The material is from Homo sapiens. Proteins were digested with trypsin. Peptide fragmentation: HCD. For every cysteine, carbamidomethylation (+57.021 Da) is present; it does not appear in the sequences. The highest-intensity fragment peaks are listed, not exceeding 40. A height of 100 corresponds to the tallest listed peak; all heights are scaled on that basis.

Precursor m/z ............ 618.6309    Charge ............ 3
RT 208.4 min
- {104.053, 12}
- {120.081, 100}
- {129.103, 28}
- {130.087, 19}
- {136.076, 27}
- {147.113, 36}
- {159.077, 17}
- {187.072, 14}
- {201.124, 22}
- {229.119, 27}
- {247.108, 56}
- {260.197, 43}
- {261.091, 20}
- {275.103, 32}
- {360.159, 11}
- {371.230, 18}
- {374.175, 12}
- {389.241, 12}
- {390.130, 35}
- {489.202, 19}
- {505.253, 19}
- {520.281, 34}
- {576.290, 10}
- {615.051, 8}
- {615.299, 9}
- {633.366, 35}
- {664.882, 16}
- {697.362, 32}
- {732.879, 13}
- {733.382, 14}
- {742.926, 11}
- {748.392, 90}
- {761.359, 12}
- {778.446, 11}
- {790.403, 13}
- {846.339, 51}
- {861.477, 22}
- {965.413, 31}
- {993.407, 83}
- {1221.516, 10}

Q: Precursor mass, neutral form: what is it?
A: A neutral mass of 1852.871 Da follows from (m/z − 1.00728) × 3.

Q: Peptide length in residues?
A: 16 residues.

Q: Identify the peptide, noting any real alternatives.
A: (-17.03)-QYDAGRDGFIDLMELK - 99%

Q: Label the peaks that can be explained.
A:
120.081: Imm-F
748.392: y6+
993.407: b9+
247.108: a2+
846.339: b8+
260.197: y2+
147.113: y1+
390.130: b3+
633.366: y5+
520.281: y4+
697.362: y12++
275.103: b2+
965.413: a9+
129.103: y1-H2O+
229.119: int. ID
136.076: Imm-Y
861.477: y7+
201.124: int. ID-CO
261.091: int. ME
130.087: y1-NH3+
489.202: int. DLME
371.230: y3-H2O+
159.077: int. DA-CO
733.382: y13++ 13C
187.072: int. DA
732.879: y13++
104.053: Imm-M
389.241: y3+
374.175: int. LME
360.159: int. DLM
1221.516: b11+

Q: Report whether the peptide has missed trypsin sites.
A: Missed after R6; count 1.

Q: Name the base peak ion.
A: m/z 120.081 is assigned as Imm-F, that is, the immonium ion of phenylalanine.